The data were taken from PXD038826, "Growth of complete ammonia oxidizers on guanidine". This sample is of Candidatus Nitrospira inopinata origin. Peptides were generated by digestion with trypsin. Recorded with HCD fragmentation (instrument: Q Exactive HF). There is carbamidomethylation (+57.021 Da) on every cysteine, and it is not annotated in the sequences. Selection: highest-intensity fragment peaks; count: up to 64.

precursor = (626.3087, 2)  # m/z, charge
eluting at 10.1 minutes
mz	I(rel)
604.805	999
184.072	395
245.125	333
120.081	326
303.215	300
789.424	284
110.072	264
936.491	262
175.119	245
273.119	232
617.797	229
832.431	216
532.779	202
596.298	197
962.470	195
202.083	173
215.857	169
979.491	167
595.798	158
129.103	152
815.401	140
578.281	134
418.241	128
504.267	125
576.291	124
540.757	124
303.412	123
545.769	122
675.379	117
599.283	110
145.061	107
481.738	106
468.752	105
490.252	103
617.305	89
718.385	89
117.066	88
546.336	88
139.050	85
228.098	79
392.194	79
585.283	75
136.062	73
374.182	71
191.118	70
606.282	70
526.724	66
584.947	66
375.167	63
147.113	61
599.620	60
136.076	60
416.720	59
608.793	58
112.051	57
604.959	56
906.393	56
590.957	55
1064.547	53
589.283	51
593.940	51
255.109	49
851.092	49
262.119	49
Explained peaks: a_2 117.066, imm. F 120.081, y_1-H2O 129.103, b_2 145.061, y_1 147.113, b_3-H2O 184.072, b_3 202.083, a_4 245.125, b_4-H2O 255.109, b_4 273.119, y_2 303.215, y_6²⁺ 416.720, y_3 418.241, y_7-NH3²⁺ 481.738, y_7²⁺ 490.252, y_9-NH3²⁺ 545.769, y_10-NH3²⁺ 589.283, precursor-H2O²⁺ 617.305, precursor-NH3²⁺ 617.797, y_5 718.385, y_6-NH3 815.401, y_6 832.431, y_7-NH3 962.470, y_7 979.491
What it could be:
- GSGAFNEK(carb)DRK - 65%